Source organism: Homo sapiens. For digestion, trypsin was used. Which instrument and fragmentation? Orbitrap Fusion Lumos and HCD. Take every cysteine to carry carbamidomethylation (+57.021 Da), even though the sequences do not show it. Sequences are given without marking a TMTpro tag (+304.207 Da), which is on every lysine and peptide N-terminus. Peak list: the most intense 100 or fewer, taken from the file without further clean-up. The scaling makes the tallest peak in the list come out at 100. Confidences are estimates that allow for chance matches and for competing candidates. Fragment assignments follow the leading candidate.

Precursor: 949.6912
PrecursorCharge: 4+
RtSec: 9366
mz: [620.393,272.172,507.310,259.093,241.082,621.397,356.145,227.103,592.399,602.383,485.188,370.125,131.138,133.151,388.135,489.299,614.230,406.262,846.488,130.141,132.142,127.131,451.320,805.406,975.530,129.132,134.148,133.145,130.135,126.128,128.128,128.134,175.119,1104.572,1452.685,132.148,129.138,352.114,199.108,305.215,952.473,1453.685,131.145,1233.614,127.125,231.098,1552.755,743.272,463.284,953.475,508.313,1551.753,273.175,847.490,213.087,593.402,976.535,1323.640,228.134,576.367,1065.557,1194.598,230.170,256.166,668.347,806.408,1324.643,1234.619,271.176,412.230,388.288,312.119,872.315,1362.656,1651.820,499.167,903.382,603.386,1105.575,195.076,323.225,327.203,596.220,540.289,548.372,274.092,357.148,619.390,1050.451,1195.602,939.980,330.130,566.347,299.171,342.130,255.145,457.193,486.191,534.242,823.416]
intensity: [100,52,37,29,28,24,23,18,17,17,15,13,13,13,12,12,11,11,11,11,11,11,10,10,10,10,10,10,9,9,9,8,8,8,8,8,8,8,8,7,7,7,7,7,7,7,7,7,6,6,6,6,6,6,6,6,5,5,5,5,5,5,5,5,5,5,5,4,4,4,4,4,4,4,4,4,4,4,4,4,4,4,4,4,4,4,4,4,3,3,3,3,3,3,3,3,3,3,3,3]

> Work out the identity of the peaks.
[(175.119, "y1 +R"), (272.172, "y2 +P"), (903.382, "y7"), (1050.451, "y8 +F"), (406.262, "b1 +T"), (507.310, "b2 +T"), (620.393, "b3 +I"), (846.488, "b5 +PE"), (975.530, "b6 +E"), (1104.572, "b7 +E"), (1233.614, "b8 +E"), (1362.656, "b9 +E"), (255.145, "y2-NH3"), (412.230, "y4-H3PO4"), (540.289, "y5-H3PO4"), (668.347, "y6-H3PO4"), (805.406, "y7-H3PO4"), (952.473, "y8-H3PO4"), (1065.557, "y9-H3PO4"), (1194.598, "y10-H3PO4"), (1323.640, "y11-H3PO4"), (1452.685, "y12-H3PO4"), (1551.753, "y13-H3PO4"), (489.299, "b2-H2O"), (602.383, "b3-H2O"), (592.399, "a3"), (199.108, "internal-PE-CO"), (227.103, "internal-PE"), (228.134, "internal-AGV"), (231.098, "internal-EE-CO"), (241.082, "internal-EE-H2O"), (256.166, "internal-GVV"), (259.093, "internal-EE"), (299.171, "internal-AAGV"), (312.119, "internal-EEA-H2O"), (327.203, "internal-AGVV"), (330.130, "internal-EEA"), (356.145, "internal-PEE"), (370.125, "internal-EEE-H2O"), (388.135, "internal-EEE"), (485.188, "internal-PEEE"), (614.230, "internal-PEEEE"), (743.272, "internal-PEEEEE"), (305.215, "intact tag"), (126.128, "reporter"), (127.125, "reporter"), (127.131, "reporter"), (128.128, "reporter"), (128.134, "reporter"), (129.132, "reporter"), (129.138, "reporter"), (130.135, "reporter"), (130.141, "reporter"), (131.138, "reporter"), (131.145, "reporter"), (132.142, "reporter"), (132.148, "reporter"), (133.145, "reporter"), (133.151, "reporter"), (134.148, "reporter"), (273.175, "y2 isotope"), (357.148, "internal-PEE isotope"), (486.191, "internal-PEEE isotope"), (508.313, "b2 isotope"), (593.402, "a3 isotope"), (603.386, "b3-H2O isotope"), (621.397, "b3 isotope"), (806.408, "y7-H3PO4 isotope"), (847.490, "b5 isotope"), (953.475, "y8-H3PO4 isotope"), (976.535, "b6 isotope"), (1105.575, "b7 isotope"), (1195.602, "y10-H3PO4 isotope"), (1234.619, "b8 isotope"), (1324.643, "y11-H3PO4 isotope"), (1453.685, "y12-H3PO4 isotope"), (1552.755, "y13-H3PO4 isotope")]

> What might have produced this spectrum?
TTIPEEEEEEEEAAGVVVEEELFHQQGT(+79.97)PR
Match confidence: 0.99

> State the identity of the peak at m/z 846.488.
That peak, m/z 846.488, is b5: the first 5 residues (TTIPE), charge 1+.

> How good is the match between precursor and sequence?
-0.4 ppm, based on a calculated m/z of 949.6916.

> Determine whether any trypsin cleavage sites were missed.
None were missed.